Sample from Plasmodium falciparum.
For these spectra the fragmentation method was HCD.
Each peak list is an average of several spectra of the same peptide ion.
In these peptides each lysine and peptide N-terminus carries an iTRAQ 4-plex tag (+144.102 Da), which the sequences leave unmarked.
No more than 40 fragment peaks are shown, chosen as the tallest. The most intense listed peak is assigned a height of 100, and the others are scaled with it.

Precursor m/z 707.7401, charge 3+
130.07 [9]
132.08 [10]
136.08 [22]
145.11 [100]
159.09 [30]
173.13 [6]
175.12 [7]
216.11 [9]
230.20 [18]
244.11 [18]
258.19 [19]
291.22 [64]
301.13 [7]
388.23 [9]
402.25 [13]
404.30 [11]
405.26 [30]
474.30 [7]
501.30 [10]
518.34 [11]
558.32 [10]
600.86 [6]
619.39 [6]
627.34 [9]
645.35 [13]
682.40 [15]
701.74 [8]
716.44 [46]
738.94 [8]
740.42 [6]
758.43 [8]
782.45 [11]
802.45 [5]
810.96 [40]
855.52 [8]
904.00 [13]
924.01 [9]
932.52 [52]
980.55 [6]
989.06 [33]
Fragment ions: 291.22 is y1 | 405.26 is y2 | 518.34 is y3 | 619.39 is y4 | 716.44 is y5 | 600.86 is y9++ | 682.40 is y10++ | 738.94 is y11++ | 782.45 is y12++ | 810.96 is y13++ | 904.00 is y14++ | 932.52 is y15++ | 258.19 is b1 | 501.30 is b3 | 558.32 is b4 | 645.35 is b5 | 758.43 is b6 | 388.23 is y2-NH3 | 855.52 is y6-NH3 | 924.01 is y15-NH3++ | 627.34 is b5-H2O | 740.42 is b6-H2O | 230.20 is a1 | 701.74 is precursor-H2O+++ | 216.11 is int GW-CO | 244.11 is int GW | 301.13 is int GWG | 136.08 is imm. Y | 159.09 is imm. W | 145.11 is cleaved tag
Candidate sequences:
1) IGWGSIYNTLRPTINK 99%
Monoisotopic mass: 2120.1986 Da
Explained intensity: 85%
Backbone bonds with an ion: 12 of 15
Protein's organism: Plasmodium falciparum